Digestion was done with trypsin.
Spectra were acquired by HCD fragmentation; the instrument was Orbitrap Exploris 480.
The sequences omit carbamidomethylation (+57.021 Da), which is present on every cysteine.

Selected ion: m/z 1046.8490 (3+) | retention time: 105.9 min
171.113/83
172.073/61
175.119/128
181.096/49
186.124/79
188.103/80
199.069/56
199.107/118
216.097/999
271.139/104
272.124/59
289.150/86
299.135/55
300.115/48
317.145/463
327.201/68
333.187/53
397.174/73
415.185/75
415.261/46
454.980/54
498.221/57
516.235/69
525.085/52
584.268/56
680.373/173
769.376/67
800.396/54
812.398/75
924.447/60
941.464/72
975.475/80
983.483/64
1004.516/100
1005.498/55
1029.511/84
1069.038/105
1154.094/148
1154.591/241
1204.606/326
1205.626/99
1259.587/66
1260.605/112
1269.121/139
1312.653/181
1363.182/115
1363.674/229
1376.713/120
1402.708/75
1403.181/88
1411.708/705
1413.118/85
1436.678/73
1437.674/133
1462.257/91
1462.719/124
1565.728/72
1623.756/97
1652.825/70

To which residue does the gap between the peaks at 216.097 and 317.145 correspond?
Taking the difference yields 101.048, in agreement with threonine (T), residue mass 101.048.

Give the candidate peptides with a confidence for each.
TNTPTSETGLEVTALSCPNKIEDISFSAR
Match probability: 0.99

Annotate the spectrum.
int(GL) (171.113); y1 (175.119); int(TP-H2O) (181.096); a2 (188.103); b2-NH3 (199.069); int(TP) (199.107); b2 (216.097); a3 (289.150); b3-H2O (299.135); b3-NH3 (300.115); b3 (317.145); y3 (333.187); b4-NH3 (397.174); int(PTSE) (415.185); b5-NH3 (498.221); b6-H2O (584.268); y6 (680.373); y14²⁺ (812.398); y8 (924.447); y26³⁺ (941.464); y18²⁺ (1004.516); y19²⁺ (1069.038); y21²⁺ (1154.094); y21²⁺+i (1154.591); y22²⁺ (1204.606); y23-NH3²⁺ (1260.605); y23²⁺ (1269.121); y24²⁺ (1312.653); y25²⁺ (1363.182); y25²⁺+i (1363.674); y12 (1376.713); y26-H2O²⁺ (1402.708); y26-NH3²⁺ (1403.181); y26²⁺ (1411.708); y14 (1623.756)